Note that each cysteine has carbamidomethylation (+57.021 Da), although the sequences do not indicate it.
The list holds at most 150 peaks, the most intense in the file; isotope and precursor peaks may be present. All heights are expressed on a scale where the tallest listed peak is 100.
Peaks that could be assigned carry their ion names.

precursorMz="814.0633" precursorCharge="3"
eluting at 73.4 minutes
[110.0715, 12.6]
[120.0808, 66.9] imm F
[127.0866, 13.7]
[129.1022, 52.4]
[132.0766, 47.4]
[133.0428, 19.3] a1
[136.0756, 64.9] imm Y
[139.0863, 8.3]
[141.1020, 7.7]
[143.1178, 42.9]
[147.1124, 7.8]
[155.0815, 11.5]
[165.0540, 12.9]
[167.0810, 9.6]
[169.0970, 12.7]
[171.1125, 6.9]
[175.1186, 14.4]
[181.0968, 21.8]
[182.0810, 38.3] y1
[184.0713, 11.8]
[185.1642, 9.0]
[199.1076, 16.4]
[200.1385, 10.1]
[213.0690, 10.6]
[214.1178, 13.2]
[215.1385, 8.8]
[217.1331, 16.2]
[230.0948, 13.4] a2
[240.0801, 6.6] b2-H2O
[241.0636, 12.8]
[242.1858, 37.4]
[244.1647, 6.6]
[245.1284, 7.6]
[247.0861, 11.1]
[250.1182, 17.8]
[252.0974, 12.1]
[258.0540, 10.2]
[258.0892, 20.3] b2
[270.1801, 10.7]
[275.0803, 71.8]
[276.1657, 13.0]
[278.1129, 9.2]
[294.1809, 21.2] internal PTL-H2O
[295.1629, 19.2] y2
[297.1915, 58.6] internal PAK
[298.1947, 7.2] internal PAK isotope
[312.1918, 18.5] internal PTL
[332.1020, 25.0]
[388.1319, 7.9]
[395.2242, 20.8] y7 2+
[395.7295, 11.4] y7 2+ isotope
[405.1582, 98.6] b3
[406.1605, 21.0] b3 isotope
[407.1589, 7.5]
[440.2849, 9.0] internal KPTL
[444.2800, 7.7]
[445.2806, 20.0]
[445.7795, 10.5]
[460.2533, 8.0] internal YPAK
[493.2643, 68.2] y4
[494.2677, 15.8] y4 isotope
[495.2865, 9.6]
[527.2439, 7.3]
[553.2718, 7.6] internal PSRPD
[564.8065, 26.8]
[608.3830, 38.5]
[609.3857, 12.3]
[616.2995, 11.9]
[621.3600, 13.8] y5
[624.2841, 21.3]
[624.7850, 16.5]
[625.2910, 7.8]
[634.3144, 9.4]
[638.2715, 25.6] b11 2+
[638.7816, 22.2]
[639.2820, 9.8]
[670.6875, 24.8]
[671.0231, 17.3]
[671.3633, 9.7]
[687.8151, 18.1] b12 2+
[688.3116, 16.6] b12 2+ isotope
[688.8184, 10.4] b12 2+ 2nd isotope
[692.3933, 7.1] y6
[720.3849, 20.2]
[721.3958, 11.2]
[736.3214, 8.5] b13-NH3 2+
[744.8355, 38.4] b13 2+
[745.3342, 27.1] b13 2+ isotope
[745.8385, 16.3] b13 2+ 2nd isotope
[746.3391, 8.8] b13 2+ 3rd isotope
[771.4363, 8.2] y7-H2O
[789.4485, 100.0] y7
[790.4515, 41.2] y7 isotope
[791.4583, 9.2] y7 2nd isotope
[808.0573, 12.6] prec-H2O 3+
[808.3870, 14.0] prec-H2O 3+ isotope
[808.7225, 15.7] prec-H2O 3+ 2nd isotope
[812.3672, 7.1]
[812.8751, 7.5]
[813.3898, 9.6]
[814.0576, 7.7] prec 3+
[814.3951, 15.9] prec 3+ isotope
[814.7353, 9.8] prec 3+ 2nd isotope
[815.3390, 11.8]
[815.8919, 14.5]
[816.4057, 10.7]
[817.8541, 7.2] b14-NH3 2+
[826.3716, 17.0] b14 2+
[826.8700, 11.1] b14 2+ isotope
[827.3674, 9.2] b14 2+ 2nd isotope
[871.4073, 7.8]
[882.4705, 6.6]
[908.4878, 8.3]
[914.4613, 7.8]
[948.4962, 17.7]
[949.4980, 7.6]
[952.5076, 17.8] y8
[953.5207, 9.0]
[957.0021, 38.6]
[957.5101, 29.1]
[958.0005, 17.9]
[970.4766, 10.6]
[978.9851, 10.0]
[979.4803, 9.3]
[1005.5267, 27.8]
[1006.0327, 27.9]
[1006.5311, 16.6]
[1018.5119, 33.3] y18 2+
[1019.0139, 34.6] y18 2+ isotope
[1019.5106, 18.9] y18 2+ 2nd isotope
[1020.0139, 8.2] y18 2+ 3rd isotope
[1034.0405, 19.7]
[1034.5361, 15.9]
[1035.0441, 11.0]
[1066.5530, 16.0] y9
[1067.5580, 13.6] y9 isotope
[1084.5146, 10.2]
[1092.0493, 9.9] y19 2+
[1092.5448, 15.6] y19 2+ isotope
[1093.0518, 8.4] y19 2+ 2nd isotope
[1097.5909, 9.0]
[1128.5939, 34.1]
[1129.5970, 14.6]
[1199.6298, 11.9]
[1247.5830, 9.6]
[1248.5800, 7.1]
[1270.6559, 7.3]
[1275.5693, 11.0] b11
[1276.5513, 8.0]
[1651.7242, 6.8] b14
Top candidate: CPFPSRPDNGFVNYPAKPTLY
Assignment confidence: very high, 99%
Other contenders: none
Molecular formula: C113H162N28O31S
Precursor mass error: -0.0 ppm
Share of listed intensity explained: 47%
Bond coverage: 11 of 20
Protein's organism: Homo sapiens
Measured neutral mass: 2439.168 Da

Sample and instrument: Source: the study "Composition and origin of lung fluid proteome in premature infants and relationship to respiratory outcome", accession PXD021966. Biological source: Homo sapiens. Conditions of this sample: material: blood plasma; clinical group: intubated premature infant with lung injury. The sample was digested using trypsin. Fragmentation: HCD; instrument: Q Exactive.